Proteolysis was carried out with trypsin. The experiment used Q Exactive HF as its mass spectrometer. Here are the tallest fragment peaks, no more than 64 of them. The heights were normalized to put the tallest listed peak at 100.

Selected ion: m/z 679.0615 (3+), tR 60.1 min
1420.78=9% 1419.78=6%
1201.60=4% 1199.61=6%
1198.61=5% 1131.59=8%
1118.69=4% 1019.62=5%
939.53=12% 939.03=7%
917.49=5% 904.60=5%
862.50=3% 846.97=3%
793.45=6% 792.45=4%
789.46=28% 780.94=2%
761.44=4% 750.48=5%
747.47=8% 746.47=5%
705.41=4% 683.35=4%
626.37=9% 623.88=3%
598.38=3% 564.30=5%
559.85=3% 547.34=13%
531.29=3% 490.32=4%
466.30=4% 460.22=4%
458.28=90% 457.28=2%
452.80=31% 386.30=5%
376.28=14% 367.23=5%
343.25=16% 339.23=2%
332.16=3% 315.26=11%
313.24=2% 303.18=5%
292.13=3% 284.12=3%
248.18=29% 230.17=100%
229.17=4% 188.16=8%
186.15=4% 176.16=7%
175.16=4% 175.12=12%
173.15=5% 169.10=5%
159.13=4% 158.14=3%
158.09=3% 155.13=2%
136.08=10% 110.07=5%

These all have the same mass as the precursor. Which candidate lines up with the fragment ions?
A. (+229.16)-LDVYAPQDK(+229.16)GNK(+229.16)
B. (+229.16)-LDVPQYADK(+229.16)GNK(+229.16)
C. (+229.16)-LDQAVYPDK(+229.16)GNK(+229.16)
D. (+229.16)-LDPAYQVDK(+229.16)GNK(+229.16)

D.

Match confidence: 99%
Fragment matches: 376.28 y1, 490.32 y2, 547.34 y3, 904.60 y4, 452.80 y4++, 1019.62 y5, 1118.69 y6, 559.85 y6++, 623.88 y7++, 705.41 y8++, 789.46 y10++, 846.97 y11++, 343.25 b1, 458.28 b2, 626.37 b4, 917.49 b6, 1131.59 b8, 780.94 y10-NH3++, 315.26 a1, 598.38 a4, 169.10 int PA, 284.12 int DPA, 292.13 int YQ, 332.16 int PAY, 460.22 int PAYQ, 136.08 imm(Y), 230.17 intact tag